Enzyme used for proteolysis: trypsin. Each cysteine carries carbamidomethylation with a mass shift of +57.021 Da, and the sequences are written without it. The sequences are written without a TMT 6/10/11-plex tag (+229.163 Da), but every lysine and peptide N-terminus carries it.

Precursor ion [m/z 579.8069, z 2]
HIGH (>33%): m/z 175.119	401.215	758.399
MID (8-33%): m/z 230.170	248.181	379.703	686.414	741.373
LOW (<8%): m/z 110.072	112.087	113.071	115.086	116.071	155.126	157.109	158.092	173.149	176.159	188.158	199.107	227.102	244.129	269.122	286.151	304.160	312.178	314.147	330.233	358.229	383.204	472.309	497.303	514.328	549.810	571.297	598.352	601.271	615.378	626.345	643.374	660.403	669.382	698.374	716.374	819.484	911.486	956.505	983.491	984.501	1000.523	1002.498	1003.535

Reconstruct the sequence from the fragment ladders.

The precursor ion (m/z 579.8069, charge 2+) has a neutral mass of 1157.599 Da.

The y series is read from the C-terminus and starts from water plus a proton (19.018):
y1 175.119: +156.101 = R
y2 304.160: +129.041 = E
y3 401.215: +97.055 = P
MH+ - last y ion: 757.39 = a gap, left open

b series, N-terminal end first, starting from the mass of a proton (1.007):
b1 358.229: +357.222 = Q with the terminal +229.16
b2 514.328: +156.099 = R
b3 643.374: +129.046 = E
b4 758.399: +115.025 = D
b6 984.501: +226.102 = a mass that would fit E + P
From the last b ion to the whole peptide (MH+ - H2O): 156.09 = R

Matched peptide: QREDPER. Calculated mass: 1157.599 Da.

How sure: confident
Assignments: 175.119 (y1) | 304.160 (y2) | 401.215 (y3) | 358.229 (b1) | 514.328 (b2) | 643.374 (b3) | 758.399 (b4) | 379.703 (b4 2+) | 984.501 (b6) | 157.109 (y1-H2O) | 158.092 (y1-NH3) | 286.151 (y2-H2O) | 383.204 (y3-H2O) | 497.303 (b2-NH3) | 626.345 (b3-NH3) | 741.373 (b4-NH3) | 330.233 (a1) | 615.378 (a3) | 956.505 (a6) | 571.297 (p-NH3 2+) | 199.107 (internal-PE-CO) | 227.102 (internal-PE) | 112.087 (immonium R-NH3) | 230.170 (tag ion)